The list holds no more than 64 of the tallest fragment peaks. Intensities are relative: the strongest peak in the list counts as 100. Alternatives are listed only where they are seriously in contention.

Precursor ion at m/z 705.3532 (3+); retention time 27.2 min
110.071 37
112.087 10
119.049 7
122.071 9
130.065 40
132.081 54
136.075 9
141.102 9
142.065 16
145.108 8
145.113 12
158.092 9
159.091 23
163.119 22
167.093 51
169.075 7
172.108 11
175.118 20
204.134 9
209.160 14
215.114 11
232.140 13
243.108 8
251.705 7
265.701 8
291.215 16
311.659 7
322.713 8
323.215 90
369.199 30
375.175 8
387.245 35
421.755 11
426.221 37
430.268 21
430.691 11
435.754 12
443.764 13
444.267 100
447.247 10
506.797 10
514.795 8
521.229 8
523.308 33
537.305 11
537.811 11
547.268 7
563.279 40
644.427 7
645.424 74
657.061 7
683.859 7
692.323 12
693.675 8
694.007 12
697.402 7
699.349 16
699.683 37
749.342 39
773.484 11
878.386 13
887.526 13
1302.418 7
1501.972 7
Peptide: [iTRAQ4plex]-K[iTRAQ4plex]IDQNWYEGEHH[Carbamidomethyl]GR (45%); or [iTRAQ4plex]-K[iTRAQ4plex]IDQNWYEGEH[Carbamidomethyl]HGR (30%)
The fragments leave the site open.
Measured neutral mass: 2113.038 Da
Ion assignments, taking the likeliest candidate:
110.071	immonium H
112.087	immonium R-NH3
136.075	immonium Y
158.092	y1-NH3
159.091	immonium W
175.118	y1
209.160	b1++
215.114	y2-NH3
232.140	y2
243.108	int QN
265.701	b2++
323.215	b3++
375.175	y6++
387.245	b4++
426.221	y3
430.691	y7-H2O++
435.754	b5-NH3++
444.267	b5++
521.229	y8++
537.305	b6++
537.811	b6++ isotope
563.279	y4
645.424	b3
692.323	y5
699.349	prec-H2O+++
699.683	prec-NH3+++
749.342	y6
773.484	b4
878.386	y7
887.526	b5

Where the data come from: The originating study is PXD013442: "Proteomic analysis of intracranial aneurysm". Sample from Homo sapiens. The sample: material: brain vessel tissue; groups in itraq mix: control and three intracranial aneurysm subgroups (pooled). The digesting enzyme was trypsin. For these measurements the instrument was LTQ Orbitrap and fragmentation was done by HCD.